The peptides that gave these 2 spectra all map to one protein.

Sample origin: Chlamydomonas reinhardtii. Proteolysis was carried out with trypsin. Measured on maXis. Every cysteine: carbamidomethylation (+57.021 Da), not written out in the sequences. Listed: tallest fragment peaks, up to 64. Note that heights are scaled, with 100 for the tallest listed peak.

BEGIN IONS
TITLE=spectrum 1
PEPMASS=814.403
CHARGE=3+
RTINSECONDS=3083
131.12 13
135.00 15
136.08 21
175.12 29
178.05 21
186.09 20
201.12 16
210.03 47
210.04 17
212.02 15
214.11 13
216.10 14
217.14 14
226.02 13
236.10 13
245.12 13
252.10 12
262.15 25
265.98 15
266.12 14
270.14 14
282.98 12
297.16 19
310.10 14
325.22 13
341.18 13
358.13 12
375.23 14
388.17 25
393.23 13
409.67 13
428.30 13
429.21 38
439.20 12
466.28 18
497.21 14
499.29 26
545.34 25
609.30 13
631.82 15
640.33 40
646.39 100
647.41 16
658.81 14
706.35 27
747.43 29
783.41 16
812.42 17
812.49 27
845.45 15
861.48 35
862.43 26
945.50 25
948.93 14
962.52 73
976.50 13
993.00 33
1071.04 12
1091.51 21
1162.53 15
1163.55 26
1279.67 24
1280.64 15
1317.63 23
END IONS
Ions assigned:
136.08  immonium Y
175.12  y1
186.09  b3
201.12  IS internal
216.10  TN internal
245.12  y2-17
262.15  y2
358.13  b5
375.23  y3
545.34  y5
609.30  b8-18
631.82  y12-17^2+
640.33  y12^2+
646.39  y6
658.81  b14^2+
747.43  y7
783.41  b9
861.48  y8
945.50  y9-17
948.93  b19^2+
962.52  y9
993.00  y18^2+
1071.04  y20^2+
1162.53  b12
1279.67  y12
Top hit: AGGDGVGLRTYDPGYTNTTAVISR
Confidence: near certain, 99%

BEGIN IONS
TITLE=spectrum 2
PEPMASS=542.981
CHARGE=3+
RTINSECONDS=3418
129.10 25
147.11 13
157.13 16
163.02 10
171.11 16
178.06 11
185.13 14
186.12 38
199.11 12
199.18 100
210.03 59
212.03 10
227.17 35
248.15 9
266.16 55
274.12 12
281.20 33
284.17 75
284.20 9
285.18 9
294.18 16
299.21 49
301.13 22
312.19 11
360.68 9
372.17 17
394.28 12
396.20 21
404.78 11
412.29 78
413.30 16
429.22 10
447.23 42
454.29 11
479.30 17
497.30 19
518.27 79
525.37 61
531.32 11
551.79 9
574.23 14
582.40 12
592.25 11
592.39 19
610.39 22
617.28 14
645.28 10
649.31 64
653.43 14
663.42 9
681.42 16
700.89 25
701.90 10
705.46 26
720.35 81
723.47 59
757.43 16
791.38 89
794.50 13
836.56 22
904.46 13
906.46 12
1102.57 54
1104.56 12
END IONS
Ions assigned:
129.10  y1-18
147.11  y1
157.13  IA-28 internal
171.11  LG internal
185.13  IA internal
186.12  GK internal
199.11  PT internal
199.18  a2
227.17  b2
266.16  y2-18
274.12  AAM internal
284.17  y2
284.20  b3
299.21  LGK internal
301.13  YH internal
360.68  y6^2+
372.17  AYH internal
394.28  b4-18
396.20  y7^2+
412.29  b4
429.22  y3-18
447.23  y3
454.29  b9^2+
518.27  y4
525.37  b5
551.79  y10^2+
649.31  y5
700.89  y13^2+
705.46  b7-18
720.35  y6
723.47  b7
757.43  y14^2+
791.38  y7
836.56  b8
904.46  y8
1102.57  y10
Top hit: LLGKIPTIAAMAYHK
Confidence: near certain, 99%

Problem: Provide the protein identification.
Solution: Citrate synthase (CHLRE_03g149100v5, A0A2K3DVJ7).

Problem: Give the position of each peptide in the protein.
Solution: AGGDGVGLRTYDPGYTNTTAVISR (68-91), LLGKIPTIAAMAYHK (207-221).

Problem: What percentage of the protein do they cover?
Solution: 8% of the protein: 39 of 495 residues.